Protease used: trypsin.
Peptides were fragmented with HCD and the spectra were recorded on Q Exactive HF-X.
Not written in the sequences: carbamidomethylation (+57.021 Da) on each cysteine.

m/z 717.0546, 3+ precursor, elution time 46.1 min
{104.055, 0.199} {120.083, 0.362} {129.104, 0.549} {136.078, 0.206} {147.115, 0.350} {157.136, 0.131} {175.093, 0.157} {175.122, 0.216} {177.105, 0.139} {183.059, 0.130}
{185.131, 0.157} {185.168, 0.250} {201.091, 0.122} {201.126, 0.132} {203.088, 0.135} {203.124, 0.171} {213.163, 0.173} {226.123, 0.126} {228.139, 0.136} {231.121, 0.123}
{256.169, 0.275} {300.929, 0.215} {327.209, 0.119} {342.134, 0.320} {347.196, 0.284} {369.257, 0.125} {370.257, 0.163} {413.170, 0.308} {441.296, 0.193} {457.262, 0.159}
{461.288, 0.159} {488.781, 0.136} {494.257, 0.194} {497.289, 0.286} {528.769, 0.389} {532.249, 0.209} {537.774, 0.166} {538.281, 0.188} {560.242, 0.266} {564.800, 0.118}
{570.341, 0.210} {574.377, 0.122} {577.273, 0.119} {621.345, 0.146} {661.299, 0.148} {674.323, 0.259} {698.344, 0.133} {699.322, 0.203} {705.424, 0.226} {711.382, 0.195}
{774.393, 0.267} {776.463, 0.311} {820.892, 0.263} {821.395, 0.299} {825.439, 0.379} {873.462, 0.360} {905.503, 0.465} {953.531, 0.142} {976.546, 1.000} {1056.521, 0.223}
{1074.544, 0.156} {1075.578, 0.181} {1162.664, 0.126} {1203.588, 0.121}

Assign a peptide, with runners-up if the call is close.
{"MANKTDLVNSVAEATELSKK": "near certain"}

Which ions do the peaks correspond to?
104.055: immonium M
129.104: y1-H2O
147.115: y1
175.093: a2
203.088: b2
327.209: int. LVN
488.781: y9^2
494.257: b9^2
528.769: b10-H2O^2
537.774: b10^2
538.281: b10^2 M+1
705.424: y6
711.382: prec-NH3^3
774.393: b7
776.463: y7
873.462: b8
905.503: y8
976.546: y9
1056.521: b10-H2O
1074.544: b10